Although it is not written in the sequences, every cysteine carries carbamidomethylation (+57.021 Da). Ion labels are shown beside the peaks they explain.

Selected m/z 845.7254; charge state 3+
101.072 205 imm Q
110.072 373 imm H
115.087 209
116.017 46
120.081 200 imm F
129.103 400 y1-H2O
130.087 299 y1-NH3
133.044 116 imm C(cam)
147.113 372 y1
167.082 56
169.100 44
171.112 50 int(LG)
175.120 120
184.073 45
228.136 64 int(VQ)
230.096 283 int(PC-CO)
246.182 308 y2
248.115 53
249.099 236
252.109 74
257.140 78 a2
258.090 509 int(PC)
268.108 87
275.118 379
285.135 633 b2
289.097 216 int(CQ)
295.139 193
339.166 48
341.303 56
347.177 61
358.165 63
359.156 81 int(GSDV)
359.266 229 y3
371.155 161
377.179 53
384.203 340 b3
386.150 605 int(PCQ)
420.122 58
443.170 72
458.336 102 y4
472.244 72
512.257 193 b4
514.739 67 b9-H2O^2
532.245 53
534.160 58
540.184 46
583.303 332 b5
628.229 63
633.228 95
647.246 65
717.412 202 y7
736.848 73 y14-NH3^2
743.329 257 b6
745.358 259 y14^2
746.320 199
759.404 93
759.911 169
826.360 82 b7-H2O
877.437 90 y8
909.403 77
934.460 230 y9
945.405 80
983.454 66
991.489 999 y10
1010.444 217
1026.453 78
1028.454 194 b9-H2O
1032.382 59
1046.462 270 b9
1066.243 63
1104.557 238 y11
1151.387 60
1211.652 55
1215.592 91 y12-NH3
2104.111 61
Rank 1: FHVQACTTTPCQLGGCGSDVIVK 90%
Chemical formula: C106H171N31O35S3 | Calculated monoisotopic mass: 2534.1716 Da | Precursor error: -6.8 ppm | Backbone bonds with an ion: 15 of 22 | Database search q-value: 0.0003 | Protein match: NADH-ubiquinone oxidoreductase 24 kDa subunit, mitochondrial (nuo-24, P40915) | Residues: 138-160 | Organism: Neurospora crassa

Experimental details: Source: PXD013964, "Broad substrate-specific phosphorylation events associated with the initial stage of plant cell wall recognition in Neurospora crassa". Source organism: Neurospora crassa. Recorded for this sample: strain: FGSC 2489; genotype: wild type; medium: Vogel's salts, pre-grown on 2% sucrose; treatment: cellobiose; dose: 0.5%; time: 2 minute. Protease: trypsin. These spectra were measured on Q Exactive.